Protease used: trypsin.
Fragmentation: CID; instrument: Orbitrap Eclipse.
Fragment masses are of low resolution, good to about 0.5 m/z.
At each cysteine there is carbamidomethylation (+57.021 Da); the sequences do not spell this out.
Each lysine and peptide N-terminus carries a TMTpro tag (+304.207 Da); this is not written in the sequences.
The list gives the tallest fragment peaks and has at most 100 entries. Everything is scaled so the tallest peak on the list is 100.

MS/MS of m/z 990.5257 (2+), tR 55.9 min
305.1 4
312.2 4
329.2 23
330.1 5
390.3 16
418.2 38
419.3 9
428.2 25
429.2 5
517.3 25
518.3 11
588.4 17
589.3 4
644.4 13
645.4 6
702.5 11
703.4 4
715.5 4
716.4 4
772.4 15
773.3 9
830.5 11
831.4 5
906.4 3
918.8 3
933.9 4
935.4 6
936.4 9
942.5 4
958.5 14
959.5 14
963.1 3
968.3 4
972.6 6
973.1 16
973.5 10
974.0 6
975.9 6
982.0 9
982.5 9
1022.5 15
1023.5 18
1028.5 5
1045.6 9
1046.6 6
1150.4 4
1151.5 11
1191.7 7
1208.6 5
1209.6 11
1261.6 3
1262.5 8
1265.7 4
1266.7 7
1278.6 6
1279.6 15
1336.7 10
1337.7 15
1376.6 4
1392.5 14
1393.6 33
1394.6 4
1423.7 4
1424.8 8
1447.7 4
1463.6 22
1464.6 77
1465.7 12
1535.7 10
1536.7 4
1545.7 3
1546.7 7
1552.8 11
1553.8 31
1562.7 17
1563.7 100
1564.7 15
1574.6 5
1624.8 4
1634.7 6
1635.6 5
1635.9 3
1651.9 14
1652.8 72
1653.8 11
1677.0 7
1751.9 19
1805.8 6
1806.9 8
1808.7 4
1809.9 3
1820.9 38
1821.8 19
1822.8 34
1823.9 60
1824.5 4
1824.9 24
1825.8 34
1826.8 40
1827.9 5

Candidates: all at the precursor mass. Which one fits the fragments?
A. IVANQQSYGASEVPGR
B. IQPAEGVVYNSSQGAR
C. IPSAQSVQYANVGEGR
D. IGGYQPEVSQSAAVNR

Answer: A (IVANQQSYGASEVPGR). For the b and y ions, the match counts are 26 for A, 7 for B, 8 for C and 3 for D.

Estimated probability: 99%
Assignments:
312.2 y_3-NH3
329.2 y_3
390.3 a_1
418.2 b_1
419.3 b_1 13C
428.2 y_4
429.2 y_4 13C
517.3 b_2
518.3 b_2 13C
588.4 b_3
589.3 b_3 13C
644.4 y_6
645.4 y_6 13C
702.5 b_4
703.4 b_4 13C
715.5 y_7
772.4 y_8
773.3 y_8 13C
830.5 b_5
831.4 b_5 13C
935.4 y_9
958.5 b_6
1022.5 y_10
1028.5 b_7-NH3
1045.6 b_7
1046.6 b_7 13C
1150.4 y_11
1191.7 b_8-NH3
1208.6 b_8
1261.6 y_12-NH3
1265.7 b_9
1278.6 y_12
1336.7 b_10
1392.5 y_13
1423.7 b_11
1463.6 y_14
1535.7 b_12-NH3
1536.7 b_12-NH3 13C
1545.7 y_15-NH3
1552.8 b_12
1562.7 y_15
1634.7 b_13-NH3
1635.6 b_13-NH3 13C
1651.9 b_13
1805.8 b_15